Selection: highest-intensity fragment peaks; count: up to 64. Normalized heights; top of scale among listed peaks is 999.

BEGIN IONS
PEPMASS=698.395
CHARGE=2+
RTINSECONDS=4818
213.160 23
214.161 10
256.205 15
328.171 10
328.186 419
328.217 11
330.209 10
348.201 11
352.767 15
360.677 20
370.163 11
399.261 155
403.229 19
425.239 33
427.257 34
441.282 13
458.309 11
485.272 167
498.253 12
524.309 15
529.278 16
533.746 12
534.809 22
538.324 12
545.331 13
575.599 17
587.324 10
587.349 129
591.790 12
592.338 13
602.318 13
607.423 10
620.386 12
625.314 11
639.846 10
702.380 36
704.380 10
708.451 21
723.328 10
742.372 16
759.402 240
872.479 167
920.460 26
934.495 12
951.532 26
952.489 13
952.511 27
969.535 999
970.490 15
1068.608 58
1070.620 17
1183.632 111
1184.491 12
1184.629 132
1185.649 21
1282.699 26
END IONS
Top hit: IVDVPIGDELLGR
Confidence in the match: almost certain, 99%
Matched intensity: 86%
Bond coverage: 9 of 12
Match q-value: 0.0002
Cleavage: one end was not made by the enzyme
Labelled peaks:
213.160	b2
328.186	b3
399.261	a4
425.239	int DVPI
427.257	b4
441.282	y4-NH3
458.309	y4
485.272	y9++
524.309	b5
534.809	y10++
587.349	y5
702.380	y6
742.372	y7-NH3
759.402	y7
872.479	y8
951.532	y9-H2O
952.511	y9-NH3
969.535	y9
1068.608	y10
1183.632	y11
1184.629	y11 M+1
1282.699	y12

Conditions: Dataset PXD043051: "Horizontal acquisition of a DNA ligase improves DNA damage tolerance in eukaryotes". Biological source: Adineta vaga. Digestion of the proteins employed trypsin. Analysis was carried out on timsTOF Pro.